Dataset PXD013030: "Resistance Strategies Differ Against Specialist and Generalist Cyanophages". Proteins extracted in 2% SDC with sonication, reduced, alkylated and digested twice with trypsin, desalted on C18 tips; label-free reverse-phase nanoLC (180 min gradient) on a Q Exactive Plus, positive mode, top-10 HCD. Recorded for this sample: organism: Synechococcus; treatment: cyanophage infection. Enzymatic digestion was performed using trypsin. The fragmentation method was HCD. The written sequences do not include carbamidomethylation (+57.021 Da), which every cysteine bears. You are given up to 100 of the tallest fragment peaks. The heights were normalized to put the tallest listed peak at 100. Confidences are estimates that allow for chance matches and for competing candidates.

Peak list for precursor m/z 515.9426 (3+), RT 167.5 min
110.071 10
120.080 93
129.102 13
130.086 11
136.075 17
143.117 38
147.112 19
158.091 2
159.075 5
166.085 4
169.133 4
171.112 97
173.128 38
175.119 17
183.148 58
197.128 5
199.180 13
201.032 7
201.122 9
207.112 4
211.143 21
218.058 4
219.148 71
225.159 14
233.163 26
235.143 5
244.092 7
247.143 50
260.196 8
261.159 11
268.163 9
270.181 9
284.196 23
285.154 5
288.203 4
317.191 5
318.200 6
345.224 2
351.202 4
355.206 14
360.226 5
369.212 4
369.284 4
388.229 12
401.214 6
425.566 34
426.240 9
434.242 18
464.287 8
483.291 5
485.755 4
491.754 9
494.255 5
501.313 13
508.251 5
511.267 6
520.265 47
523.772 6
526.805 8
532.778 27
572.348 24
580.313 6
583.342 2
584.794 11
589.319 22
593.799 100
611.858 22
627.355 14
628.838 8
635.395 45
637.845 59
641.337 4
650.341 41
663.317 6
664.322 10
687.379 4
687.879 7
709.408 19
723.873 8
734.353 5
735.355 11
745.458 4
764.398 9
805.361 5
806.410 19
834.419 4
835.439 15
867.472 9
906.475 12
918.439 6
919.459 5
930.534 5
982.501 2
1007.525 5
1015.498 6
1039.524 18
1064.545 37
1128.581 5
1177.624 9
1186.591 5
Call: VFIFGDGTHALAAAR
Assignment confidence: 0.99
Modifications: none
Calculated monoisotopic mass: 1544.8100 Da
Intensity explained: 38%
Cleavages seen: 12 of 14
Observed mass: 1544.806 Da
Order taken from the database: G7-T8
Annotation: 110.071 imm H, 120.080 imm F, 158.091 y1-NH3, 175.119 y1, 219.148 a2, 247.143 b2, 317.191 y3, 355.206 y7²⁺, 360.226 b3, 388.229 y4, 434.242 y9²⁺, 491.754 y10²⁺, 501.313 y5, 520.265 y11²⁺, 572.348 y6, 584.794 y12-H2O²⁺, 593.799 y12²⁺, 641.337 y13-H2O²⁺, 650.341 y13²⁺, 709.408 y7, 723.873 y14²⁺, 867.472 y9, 982.501 y10, 1039.524 y11, 1186.591 y12